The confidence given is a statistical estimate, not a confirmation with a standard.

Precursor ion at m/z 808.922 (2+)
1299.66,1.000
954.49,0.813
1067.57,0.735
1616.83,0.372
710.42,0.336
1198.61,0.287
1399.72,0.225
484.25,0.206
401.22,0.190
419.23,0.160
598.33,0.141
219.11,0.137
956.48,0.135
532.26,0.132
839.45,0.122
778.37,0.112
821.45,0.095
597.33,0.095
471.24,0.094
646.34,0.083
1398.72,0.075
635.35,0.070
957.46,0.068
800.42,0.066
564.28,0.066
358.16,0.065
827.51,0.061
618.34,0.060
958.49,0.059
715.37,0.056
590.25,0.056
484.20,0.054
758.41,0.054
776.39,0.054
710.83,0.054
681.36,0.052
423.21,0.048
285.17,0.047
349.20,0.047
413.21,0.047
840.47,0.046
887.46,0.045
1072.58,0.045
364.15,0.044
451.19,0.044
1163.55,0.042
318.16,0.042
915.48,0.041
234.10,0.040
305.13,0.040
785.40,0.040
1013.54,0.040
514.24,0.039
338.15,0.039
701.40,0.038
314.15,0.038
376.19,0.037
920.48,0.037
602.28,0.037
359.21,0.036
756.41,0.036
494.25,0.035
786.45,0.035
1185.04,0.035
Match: AFVTMLDELLAEHK
Reliability: firm, 99%
Mods: none; Theoretical neutral mass: 1615.8280 Da; Backbone bonds with an ion: 10 of 13; Source protein: Cytochrome P450 (Cyp2d22, Q9JKY7); Residues: 249-262; Organism: Mus musculus; Observed mass: 1615.829 Da
Peak annotations: {"b2": 219.11, "int AEH": 338.15, "int LDE": 358.16, "b4-H2O": 401.22, "y3": 413.21, "b4": 419.23, "int LDEL": 471.24, "y4": 484.25, "b5-H2O": 532.26, "y5": 597.33, "y6": 710.42, "b7": 778.37, "y7-H2O": 821.45, "y7": 839.45, "y8": 954.49, "y9": 1067.57, "y10": 1198.61, "y11": 1299.66, "y12": 1398.72, "precursor": 1616.83}

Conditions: Derived from Mus musculus. Sample details: material: sperm from caudal epididymis; time: 8 weeks old; multiplexed genotypes: Tmem232 knockout and wild type. Proteins were proteolysed with trypsin. The instrument was timsTOF Pro. These are deconvoluted peaks, so an ion of higher charge, the precursor included, can appear at its 1+ m/z.